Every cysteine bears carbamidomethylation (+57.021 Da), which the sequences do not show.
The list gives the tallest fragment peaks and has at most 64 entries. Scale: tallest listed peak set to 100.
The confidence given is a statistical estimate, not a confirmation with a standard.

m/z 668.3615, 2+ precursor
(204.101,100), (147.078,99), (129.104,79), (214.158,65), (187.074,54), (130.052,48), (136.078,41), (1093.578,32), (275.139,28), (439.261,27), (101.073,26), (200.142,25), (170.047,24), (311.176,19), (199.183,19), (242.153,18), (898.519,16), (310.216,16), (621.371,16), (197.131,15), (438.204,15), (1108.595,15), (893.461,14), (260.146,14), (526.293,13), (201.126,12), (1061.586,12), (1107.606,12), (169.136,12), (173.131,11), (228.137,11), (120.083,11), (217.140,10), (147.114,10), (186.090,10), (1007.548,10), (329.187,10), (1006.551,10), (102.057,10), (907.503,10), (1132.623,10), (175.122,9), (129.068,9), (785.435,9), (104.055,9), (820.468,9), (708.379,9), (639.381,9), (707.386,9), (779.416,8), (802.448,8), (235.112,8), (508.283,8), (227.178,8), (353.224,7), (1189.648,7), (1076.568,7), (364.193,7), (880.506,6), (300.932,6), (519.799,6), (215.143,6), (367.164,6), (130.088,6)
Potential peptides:
1. MKPVLESIYAGQ - 99%
PTMs: none; Explained intensity: 56%; Bond coverage: 6 of 11; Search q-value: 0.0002; Species: Carnobacterium maltaromaticum; Measured neutral mass: 1334.708 Da; Order not fixed by the main ion series: M1-K2, P3-S7
Annotated peaks:
101.073 → imm Q
102.057 → imm E
104.055 → imm M
129.068 → y_1-H2O+
130.052 → y_1-NH3+
136.078 → imm Y
147.078 → y_1+
169.136 → int. PV-CO
173.131 → int. SI-CO
186.090 → y_2-H2O+
187.074 → y_2-NH3+
197.131 → int. PV
201.126 → int. SI
204.101 → y_2+
235.112 → int. YA
260.146 → b_2+
275.139 → y_3+
310.216 → int. PVL
364.193 → int. SIY
438.204 → y_4+
439.261 → int. PVLE
526.293 → int. PVLES
639.381 → int. PVLESI
785.435 → b_7+
880.506 → b_8-H2O+
898.519 → b_8+
1061.586 → b_9+
1076.568 → y_10+
1132.623 → b_10+
1189.648 → b_11+

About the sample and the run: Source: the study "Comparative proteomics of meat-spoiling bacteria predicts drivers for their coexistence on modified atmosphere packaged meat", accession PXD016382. Sample conditions: material: bacterial cells; medium: meat simulation medium; time: exponential growth phase. Proteolytic enzyme: trypsin. Instrument = Q Exactive HF-X; fragmentation = HCD.